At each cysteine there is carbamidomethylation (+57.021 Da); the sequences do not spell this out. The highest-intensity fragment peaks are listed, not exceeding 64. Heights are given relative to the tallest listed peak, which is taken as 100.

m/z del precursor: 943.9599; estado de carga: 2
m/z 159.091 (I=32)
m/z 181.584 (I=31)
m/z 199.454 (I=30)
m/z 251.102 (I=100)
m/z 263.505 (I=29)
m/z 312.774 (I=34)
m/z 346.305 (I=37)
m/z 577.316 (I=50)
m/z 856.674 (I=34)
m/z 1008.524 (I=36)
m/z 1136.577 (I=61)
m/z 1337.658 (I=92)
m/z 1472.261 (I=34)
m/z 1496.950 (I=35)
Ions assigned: [(251.10, "b2"), (1337.66, "y13"), (1136.58, "y11"), (577.32, "y5"), (1008.52, "y9"), (159.09, "imm(W)")]
Matches: {"SYLWSNGATTQTTDITK": "strong"}
Modifications: none | Chemical formula: C82H127N21O30 | Precursor error: -0.3 ppm | Backbone bonds with an ion: 5 of 16 | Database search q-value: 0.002 | Protein match: Gliding motility-associated C-terminal domain-containing protein (SAMN05444388_101192, A0A1M5G014) | Species: Flavobacterium johnsoniae | Residues the ladder does not order: S1-Y2, L3-W4, S5-N6, G7-A8, T9-T12, T13-K17

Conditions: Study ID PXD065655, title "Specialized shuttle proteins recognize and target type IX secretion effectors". Organism of origin: Flavobacterium johnsoniae. Experimental condition: strain: CJ1827 (streptomycin-resistant derivative of ATCC 17061); material: cell lysate; medium: Casitone Yeast Extract (CYE); extract: anti-GFP co-immunoprecipitation after DSSO cross-linking. The peptides result from digestion with trypsin. The measurements were made on Q Exactive Plus. Processing: isotope clusters collapsed and converted to charge 1; other peaks left as measured.